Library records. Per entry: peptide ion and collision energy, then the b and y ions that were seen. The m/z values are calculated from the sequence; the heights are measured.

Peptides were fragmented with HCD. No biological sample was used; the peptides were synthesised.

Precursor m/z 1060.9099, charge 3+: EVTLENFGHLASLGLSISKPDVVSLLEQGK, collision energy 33
mass 147.113 | ab 110 | id y(1)
mass 204.134 | ab 296 | id y(2)
mass 229.118 | ab 274 | id b(2)
mass 330.166 | ab 374 | id b(3)
mass 332.193 | ab 315 | id y(3)
mass 461.235 | ab 333 | id y(4)
mass 544.303 | ab 25 | id y(10)(2+)
mass 572.293 | ab 102 | id b(5)
mass 574.320 | ab 303 | id y(5)
mass 592.830 | ab 56 | id y(11)(2+)
mass 606.306 | ab 33 | id b(11)(2+)
mass 649.822 | ab 27 | id b(12)(2+)
mass 656.877 | ab 123 | id y(12)(2+)
mass 686.336 | ab 56 | id b(6)
mass 687.404 | ab 114 | id y(6)
mass 700.393 | ab 59 | id y(13)(2+)
mass 734.875 | ab 69 | id b(14)(2+)
mass 774.436 | ab 304 | id y(7)
mass 791.417 | ab 26 | id b(15)(2+)
mass 800.451 | ab 67 | id y(15)(2+)
mass 833.404 | ab 53 | id b(7)
mass 873.504 | ab 127 | id y(8)
mass 885.504 | ab 47 | id y(17)(2+)
mass 890.425 | ab 39 | id b(8)
mass 942.046 | ab 22 | id y(18)(2+)
mass 972.572 | ab 119 | id y(9)
mass 985.562 | ab 232 | id y(19)(2+)
mass 1021.081 | ab 42 | id y(20)(2+)
mass 1027.484 | ab 113 | id b(9)
mass 1077.623 | ab 35 | id y(21)(2+)
mass 1087.599 | ab 61 | id y(10)
mass 1140.568 | ab 123 | id b(10)
mass 1146.152 | ab 51 | id y(22)(2+)
mass 1174.663 | ab 102 | id y(23)(2+)
mass 1184.652 | ab 999 | id y(11)
mass 1211.605 | ab 119 | id b(11)
mass 1248.197 | ab 46 | id y(24)(2+)
mass 1298.638 | ab 81 | id b(12)
mass 1305.219 | ab 65 | id y(25)(2+)
mass 1312.747 | ab 125 | id y(12)
mass 1369.740 | ab 51 | id y(26)(2+)
mass 1399.779 | ab 194 | id y(13)
mass 1411.722 | ab 51 | id b(13)
mass 1426.282 | ab 53 | id y(27)(2+)
mass 1468.743 | ab 97 | id b(14)
mass 1512.863 | ab 38 | id y(14)
mass 1581.827 | ab 72 | id b(15)
mass 1599.895 | ab 68 | id y(15)
mass 1668.859 | ab 42 | id b(16)

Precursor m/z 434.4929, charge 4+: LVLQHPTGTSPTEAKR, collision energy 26
mass 175.119 | ab 92 | id y(1)
mass 187.629 | ab 42 | id y(3)(2+)
mass 213.160 | ab 381 | id b(2)
mass 252.150 | ab 18 | id y(4)(2+)
mass 303.214 | ab 35 | id y(2)
mass 326.244 | ab 9 | id b(3)
mass 351.201 | ab 624 | id y(6)(2+)
mass 374.251 | ab 130 | id y(3)
mass 382.203 | ab 139 | id y(11)(3+)
mass 394.717 | ab 123 | id y(7)(2+)
mass 427.890 | ab 357 | id y(12)(3+)
mass 470.576 | ab 47 | id y(13)(3+)
mass 473.751 | ab 52 | id y(9)(2+)
mass 503.294 | ab 221 | id y(4)
mass 508.271 | ab 999 | id y(14)(3+)
mass 524.275 | ab 80 | id y(10)(2+)
mass 541.293 | ab 417 | id y(15)(3+)
mass 572.801 | ab 821 | id y(11)(2+)
mass 591.361 | ab 31 | id b(5)
mass 604.341 | ab 226 | id y(5)
mass 641.331 | ab 400 | id y(12)(2+)
mass 701.394 | ab 434 | id y(6)
mass 705.360 | ab 34 | id y(13)(2+)
mass 761.902 | ab 33 | id y(14)(2+)
mass 788.426 | ab 73 | id y(7)
mass 946.495 | ab 55 | id y(9)
mass 1047.543 | ab 70 | id y(10)
mass 1144.596 | ab 38 | id y(11)

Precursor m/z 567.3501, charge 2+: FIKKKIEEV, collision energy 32
mass 118.086 | ab 105 | id y(1)
mass 247.129 | ab 61 | id y(2)
mass 261.160 | ab 194 | id b(2)
mass 376.171 | ab 29 | id y(3)
mass 389.255 | ab 22 | id b(3)
mass 437.274 | ab 409 | id y(7)(2+)
mass 444.289 | ab 149 | id b(7)(2+)
mass 493.816 | ab 258 | id y(8)(2+)
mass 508.811 | ab 517 | id b(8)(2+)
mass 517.350 | ab 46 | id b(4)
mass 617.350 | ab 224 | id y(5)
mass 645.445 | ab 73 | id b(5)
mass 745.445 | ab 414 | id y(6)
mass 758.529 | ab 106 | id b(6)
mass 873.540 | ab 999 | id y(7)
mass 887.571 | ab 158 | id b(7)
mass 986.624 | ab 66 | id y(8)
mass 1016.614 | ab 34 | id b(8)

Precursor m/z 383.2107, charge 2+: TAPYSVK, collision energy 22
mass 147.113 | ab 20 | id y(1)
mass 173.092 | ab 423 | id b(2)
mass 297.168 | ab 865 | id y(5)(2+)
mass 332.687 | ab 23 | id y(6)(2+)
mass 333.213 | ab 27 | id y(3)
mass 496.277 | ab 37 | id y(4)
mass 593.329 | ab 999 | id y(5)
mass 664.366 | ab 29 | id y(6)

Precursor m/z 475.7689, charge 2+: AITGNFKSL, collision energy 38
mass 132.102 | ab 432 | id y(1)
mass 185.128 | ab 999 | id b(2)
mass 219.134 | ab 280 | id y(2)
mass 286.176 | ab 93 | id b(3)
mass 347.229 | ab 841 | id y(3)
mass 494.297 | ab 226 | id y(4)
mass 608.340 | ab 137 | id y(5)
mass 665.362 | ab 232 | id y(6)
mass 766.409 | ab 391 | id y(7)

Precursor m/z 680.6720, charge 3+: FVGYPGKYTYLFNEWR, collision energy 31
mass 175.119 | ab 213 | id y(1)
mass 247.144 | ab 529 | id b(2)
mass 304.166 | ab 387 | id b(3)
mass 361.198 | ab 351 | id y(2)
mass 376.180 | ab 50 | id y(5)(2+)
mass 467.229 | ab 30 | id b(4)
mass 490.241 | ab 65 | id y(3)
mass 514.253 | ab 20 | id y(7)(2+)
mass 604.284 | ab 369 | id y(4)
mass 710.356 | ab 252 | id y(10)(2+)
mass 738.867 | ab 54 | id y(11)(2+)
mass 751.352 | ab 639 | id y(5)
mass 787.394 | ab 999 | id y(12)(2+)
mass 864.436 | ab 382 | id y(6)
mass 868.925 | ab 48 | id y(13)(2+)
mass 897.436 | ab 172 | id y(14)(2+)
mass 912.461 | ab 60 | id b(8)
mass 946.970 | ab 41 | id y(15)(2+)
mass 1013.509 | ab 51 | id b(9)
mass 1027.500 | ab 324 | id y(7)
mass 1128.547 | ab 440 | id y(8)
mass 1176.572 | ab 56 | id b(10)
mass 1291.611 | ab 444 | id y(9)
mass 1476.727 | ab 92 | id y(11)
mass 1573.780 | ab 35 | id y(12)

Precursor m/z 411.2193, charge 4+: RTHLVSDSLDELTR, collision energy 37
mass 175.119 | ab 701 | id y(1)
mass 198.111 | ab 57 | id b(3)(2+)
mass 254.653 | ab 293 | id b(4)(2+)
mass 258.156 | ab 52 | id b(2)
mass 276.167 | ab 721 | id y(2)
mass 304.187 | ab 367 | id b(5)(2+)
mass 347.703 | ab 128 | id b(6)(2+)
mass 389.251 | ab 626 | id y(3)
mass 395.215 | ab 999 | id b(3)
mass 405.217 | ab 518 | id b(7)(2+)
mass 448.733 | ab 201 | id b(8)(2+)
mass 508.299 | ab 659 | id b(4)
mass 518.293 | ab 488 | id y(4)
mass 607.367 | ab 370 | id b(5)
mass 633.320 | ab 544 | id y(5)
mass 694.399 | ab 37 | id b(6)
mass 809.426 | ab 318 | id b(7)
mass 833.436 | ab 31 | id y(7)
mass 896.458 | ab 100 | id b(8)

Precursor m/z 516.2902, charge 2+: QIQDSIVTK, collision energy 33
mass 147.113 | ab 439 | id y(1)
mass 242.150 | ab 165 | id b(2)
mass 248.160 | ab 999 | id y(2)
mass 347.229 | ab 534 | id y(3)
mass 370.208 | ab 32 | id b(3)
mass 395.719 | ab 21 | id y(7)(2+)
mass 460.313 | ab 109 | id y(4)
mass 547.345 | ab 370 | id y(5)
mass 572.267 | ab 21 | id b(5)
mass 662.372 | ab 701 | id y(6)
mass 790.430 | ab 677 | id y(7)
mass 885.468 | ab 20 | id b(8)
mass 903.515 | ab 82 | id y(8)

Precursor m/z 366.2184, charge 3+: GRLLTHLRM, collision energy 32
mass 150.058 | ab 246 | id y(1)
mass 214.130 | ab 515 | id b(2)
mass 271.176 | ab 28 | id b(5)(2+)
mass 278.655 | ab 294 | id y(4)(2+)
mass 306.159 | ab 144 | id y(2)
mass 327.214 | ab 499 | id b(3)
mass 329.179 | ab 82 | id y(5)(2+)
mass 339.706 | ab 47 | id b(6)(2+)
mass 419.243 | ab 999 | id y(3)
mass 440.298 | ab 457 | id b(4)
mass 541.346 | ab 248 | id b(5)
mass 556.302 | ab 513 | id y(4)
mass 657.350 | ab 170 | id y(5)
mass 678.405 | ab 50 | id b(6)

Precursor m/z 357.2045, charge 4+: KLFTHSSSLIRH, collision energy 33
mass 156.077 | ab 999 | id y(1)
mass 213.135 | ab 78 | id y(3)(2+)
mass 242.186 | ab 28 | id b(2)
mass 269.677 | ab 95 | id y(4)(2+)
mass 312.178 | ab 573 | id y(2)
mass 312.839 | ab 105 | id y(8)(3+)
mass 313.193 | ab 135 | id y(5)(2+)
mass 314.184 | ab 42 | id b(5)(2+)
mass 334.519 | ab 7 | id b(9)(3+)
mass 346.521 | ab 67 | id y(9)(3+)
mass 356.709 | ab 89 | id y(6)(2+)
mass 357.700 | ab 27 | id b(6)(2+)
mass 389.255 | ab 25 | id b(3)
mass 395.544 | ab 29 | id y(10)(3+)
mass 400.225 | ab 306 | id y(7)(2+)
mass 425.262 | ab 727 | id y(3)
mass 433.239 | ab 21 | id y(11)(3+)
mass 444.732 | ab 20 | id b(8)(2+)
mass 468.754 | ab 438 | id y(8)(2+)
mass 490.302 | ab 26 | id b(4)
mass 501.274 | ab 33 | id b(9)(2+)
mass 519.278 | ab 172 | id y(9)(2+)
mass 538.346 | ab 232 | id y(4)
mass 592.812 | ab 118 | id y(10)(2+)
mass 625.378 | ab 280 | id y(5)
mass 627.361 | ab 26 | id b(5)
mass 712.410 | ab 258 | id y(6)
mass 714.393 | ab 24 | id b(6)
mass 799.442 | ab 544 | id y(7)
mass 936.501 | ab 53 | id y(8)

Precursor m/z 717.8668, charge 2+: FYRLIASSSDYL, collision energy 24
mass 132.102 | ab 82 | id y(1)
mass 295.165 | ab 410 | id y(2)
mass 311.139 | ab 23 | id b(2)
mass 410.192 | ab 36 | id y(3)
mass 467.240 | ab 56 | id b(3)
mass 469.758 | ab 15 | id b(8)(2+)
mass 497.224 | ab 36 | id y(4)
mass 513.274 | ab 8 | id b(9)(2+)
mass 570.788 | ab 601 | id b(10)(2+)
mass 580.324 | ab 38 | id b(4)
mass 584.256 | ab 55 | id y(5)
mass 652.320 | ab 307 | id b(11)(2+)
mass 671.288 | ab 91 | id y(6)
mass 693.408 | ab 379 | id b(5)
mass 742.325 | ab 123 | id y(7)
mass 764.445 | ab 303 | id b(6)
mass 851.477 | ab 181 | id b(7)
mass 855.409 | ab 14 | id y(8)
mass 938.509 | ab 115 | id b(8)
mass 968.494 | ab 22 | id y(9)
mass 1025.542 | ab 120 | id b(9)
mass 1124.595 | ab 29 | id y(10)
mass 1140.568 | ab 999 | id b(10)
mass 1303.632 | ab 154 | id b(11)